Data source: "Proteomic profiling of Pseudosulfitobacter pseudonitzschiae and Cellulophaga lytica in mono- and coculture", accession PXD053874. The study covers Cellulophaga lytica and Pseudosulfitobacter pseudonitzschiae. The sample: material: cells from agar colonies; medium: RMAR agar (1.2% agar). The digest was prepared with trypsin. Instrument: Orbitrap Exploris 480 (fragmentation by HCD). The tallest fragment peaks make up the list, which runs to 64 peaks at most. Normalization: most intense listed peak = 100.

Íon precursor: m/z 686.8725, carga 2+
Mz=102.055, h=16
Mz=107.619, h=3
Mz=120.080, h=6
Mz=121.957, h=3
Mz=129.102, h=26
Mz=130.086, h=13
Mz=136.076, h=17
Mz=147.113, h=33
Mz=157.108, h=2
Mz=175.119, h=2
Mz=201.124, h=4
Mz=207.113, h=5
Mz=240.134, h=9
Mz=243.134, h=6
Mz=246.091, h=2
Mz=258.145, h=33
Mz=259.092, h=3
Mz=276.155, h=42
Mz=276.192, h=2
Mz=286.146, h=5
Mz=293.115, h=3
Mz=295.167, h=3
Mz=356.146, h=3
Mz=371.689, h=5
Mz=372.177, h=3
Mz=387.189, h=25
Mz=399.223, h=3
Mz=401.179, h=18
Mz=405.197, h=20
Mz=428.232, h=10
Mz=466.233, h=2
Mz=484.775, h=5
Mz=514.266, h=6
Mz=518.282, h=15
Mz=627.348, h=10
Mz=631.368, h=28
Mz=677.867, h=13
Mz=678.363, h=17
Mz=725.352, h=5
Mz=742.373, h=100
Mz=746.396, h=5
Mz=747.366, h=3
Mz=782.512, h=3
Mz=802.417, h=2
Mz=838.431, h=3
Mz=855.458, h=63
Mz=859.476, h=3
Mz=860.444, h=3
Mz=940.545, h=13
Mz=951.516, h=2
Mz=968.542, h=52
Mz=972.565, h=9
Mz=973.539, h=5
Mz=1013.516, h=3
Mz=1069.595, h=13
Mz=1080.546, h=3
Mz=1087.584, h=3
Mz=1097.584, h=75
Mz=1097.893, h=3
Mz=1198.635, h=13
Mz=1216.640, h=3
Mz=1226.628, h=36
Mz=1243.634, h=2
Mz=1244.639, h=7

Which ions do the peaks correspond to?
147.113 y1, 276.155 y2, 405.197 y3, 518.282 y4, 631.368 y5, 746.396 y6, 859.476 y7, 972.565 y8, 1087.584 y9, 1216.640 y10, 401.179 b3, 514.266 b4, 627.348 b5, 742.373 b6, 371.689 b6²⁺, 855.458 b7, 428.232 b7²⁺, 968.542 b8, 484.775 b8²⁺, 1097.584 b9, 1226.628 b10, 129.102 y1-H2O, 130.086 y1-NH3, 258.145 y2-H2O, 387.189 y3-H2O, 1198.635 y10-H2O, 725.352 b6-NH3, 838.431 b7-NH3, 951.516 b8-NH3, 1080.546 b9-NH3, 940.545 a8, 1069.595 a9, 677.867 precursor-H2O²⁺, 678.363 precursor-NH3²⁺, 243.134 LE internal, 259.092 EE internal, 372.177 LEE internal, 102.055 imm(E)

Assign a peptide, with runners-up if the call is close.
REDILDILEEK
Confidence in the match: confident

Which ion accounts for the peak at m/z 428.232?
Identity of m/z 428.232: b7²⁺ - the first 7 residues (REDILDI), charge 2+.